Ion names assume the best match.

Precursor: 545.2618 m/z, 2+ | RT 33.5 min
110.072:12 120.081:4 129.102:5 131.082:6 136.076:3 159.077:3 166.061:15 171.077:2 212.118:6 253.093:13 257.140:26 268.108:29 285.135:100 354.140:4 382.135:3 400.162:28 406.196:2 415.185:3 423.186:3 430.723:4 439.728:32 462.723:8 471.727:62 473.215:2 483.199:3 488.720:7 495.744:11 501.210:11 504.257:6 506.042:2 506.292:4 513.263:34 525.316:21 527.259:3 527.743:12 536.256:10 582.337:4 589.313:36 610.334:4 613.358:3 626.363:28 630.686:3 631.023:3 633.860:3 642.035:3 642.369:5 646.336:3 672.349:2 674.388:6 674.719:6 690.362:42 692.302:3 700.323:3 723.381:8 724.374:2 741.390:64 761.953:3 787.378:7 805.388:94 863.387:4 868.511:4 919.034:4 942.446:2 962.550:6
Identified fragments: 110.07 -> imm(H), 120.08 -> imm(F), 253.09 -> int(HD), 257.14 -> a2+, 285.14 -> b2+, 354.14 -> int(HDT), 400.16 -> b3+, 406.20 -> b7++, 439.73 -> y8-CH4SO++, 462.72 -> y8-H2O++, 471.73 -> y8++, 473.22 -> a4+, 483.20 -> b4-H2O+, 501.21 -> b4+, 513.26 -> prec-CH4SO++, 525.32 -> y5-CH4SO+, 536.26 -> prec-H2O++, 589.31 -> y5+, 626.36 -> y6-CH4SO+, 672.35 -> y6-H2O+, 690.36 -> y6+, 741.39 -> y7-CH4SO+, 787.38 -> y7-H2O+, 805.39 -> y7+, 942.45 -> y8+
Candidate: FHDTPGRM[Oxidation]L
Est. probability: 99%
Error: +1.6 ppm
Backbone bonds with an ion: 5 of 8
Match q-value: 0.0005
Protein match: Acetyl-CoA carboxylase 2 (ACACB, O00763)
Protein positions: 2300-2308
Stretches of unproven order: P5-R7, M8-L9

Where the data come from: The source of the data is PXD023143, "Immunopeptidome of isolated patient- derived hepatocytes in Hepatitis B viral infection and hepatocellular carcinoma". The sample material stems from Homo sapiens. Sample details: extract: HLA-I bound peptides (immunoprecipitation). No enzymatic digestion preceded the measurement of these peptides. Peptides were fragmented with HCD and the spectra were recorded on Orbitrap Fusion Lumos.